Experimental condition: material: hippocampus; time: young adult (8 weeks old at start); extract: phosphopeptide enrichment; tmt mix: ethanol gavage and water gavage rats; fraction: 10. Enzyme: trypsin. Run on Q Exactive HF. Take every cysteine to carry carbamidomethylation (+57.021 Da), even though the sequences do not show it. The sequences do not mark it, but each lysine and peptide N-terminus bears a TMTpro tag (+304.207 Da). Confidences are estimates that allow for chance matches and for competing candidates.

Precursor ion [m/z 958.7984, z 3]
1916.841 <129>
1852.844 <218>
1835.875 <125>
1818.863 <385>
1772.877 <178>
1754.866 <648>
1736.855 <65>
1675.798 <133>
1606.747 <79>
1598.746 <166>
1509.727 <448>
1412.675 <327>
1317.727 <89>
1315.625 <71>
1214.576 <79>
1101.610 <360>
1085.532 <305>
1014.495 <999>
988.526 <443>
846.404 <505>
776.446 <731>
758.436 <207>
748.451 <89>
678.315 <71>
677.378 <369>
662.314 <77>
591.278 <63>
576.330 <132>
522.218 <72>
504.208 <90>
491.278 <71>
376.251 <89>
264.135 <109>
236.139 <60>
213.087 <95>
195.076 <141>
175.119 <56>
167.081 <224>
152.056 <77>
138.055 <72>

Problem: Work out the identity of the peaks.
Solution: 175.12 (y1), 591.28 (y5), 678.32 (y6), 846.40 (y8), 1014.50 (y10), 1085.53 (y11), 1214.58 (y12), 1315.63 (y13), 1412.68 (y14), 1509.73 (y15), 376.25 (b1), 576.33 (b3), 677.38 (b4), 776.45 (b5), 988.53 (b7), 1101.61 (b8), 1675.80 (y17-98), 758.44 (b5-18), 748.45 (a5), 213.09 (int(PD))

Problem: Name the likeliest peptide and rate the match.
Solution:
- AAETVPDLPS[+79.9663]PPTEAPAPASNTSNR, high